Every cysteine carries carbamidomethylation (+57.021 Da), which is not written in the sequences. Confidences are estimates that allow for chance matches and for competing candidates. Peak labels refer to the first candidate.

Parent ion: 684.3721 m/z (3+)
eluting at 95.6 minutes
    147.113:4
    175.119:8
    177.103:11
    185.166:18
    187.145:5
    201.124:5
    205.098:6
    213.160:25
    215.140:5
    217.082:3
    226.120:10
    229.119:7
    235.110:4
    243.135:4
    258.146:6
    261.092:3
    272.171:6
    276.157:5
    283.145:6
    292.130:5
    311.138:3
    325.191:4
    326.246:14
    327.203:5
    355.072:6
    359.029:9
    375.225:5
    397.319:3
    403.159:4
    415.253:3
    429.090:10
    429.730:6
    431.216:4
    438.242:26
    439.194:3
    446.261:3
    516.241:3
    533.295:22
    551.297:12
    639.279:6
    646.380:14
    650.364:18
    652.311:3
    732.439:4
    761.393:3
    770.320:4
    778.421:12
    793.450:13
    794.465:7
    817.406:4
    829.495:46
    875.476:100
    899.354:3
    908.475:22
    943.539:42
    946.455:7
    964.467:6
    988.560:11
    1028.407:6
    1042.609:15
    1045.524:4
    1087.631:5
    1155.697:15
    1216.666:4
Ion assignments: y_1 175.119, a_2 177.103, b_2 205.098, b_3 292.130, int PQV 325.191, b_4-H2O 403.159, y_7-NH3++ 429.730, int ELST 431.216, y_7++ 438.242, b_5-H2O 516.241, y_4 551.297, y_5 650.364, y_6-NH3 761.393, y_6 778.421, b_8-H2O 817.406, y_7 875.476, b_9-H2O 946.455, b_9 964.467, y_8 988.560, b_10-H2O 1045.524, y_9 1087.631, y_10 1216.666
Rank 1: GFSELSTLEVLPQVYNVR
Posterior probability: 0.99
Molecular formula: C93H147N23O29
Cleavages seen: 10 of 17
Protein: tRNA (adenine(58)-N(1))-methyltransferase catalytic subunit TRMT61A (TRMT61A, Q96FX7)
Protein positions: 224-241
Organism: Homo sapiens
Another precursor seems to contribute: LVLVNPSFLLPR, 2+, precursor 684.43. Ions: b_2 213.160, y_2 272.171, b_3 326.246, y_6 732.439, y_7 829.495, y_8 943.539, y_9 1042.609, y_10 1155.697

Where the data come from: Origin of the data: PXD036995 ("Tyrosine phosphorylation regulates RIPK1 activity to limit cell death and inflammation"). Sample organism: Homo sapiens. Sample details: strain: HEK293T; material: cells; genotype: overexpression of Flag-tagged human RIPK1; treatment: anti-Flag pull-down of Flag-RIPK1; extract: anti-Flag immunoprecipitate, in-gel tryptic digest. Protease: trypsin. Run on Orbitrap Fusion, fragmented with HCD.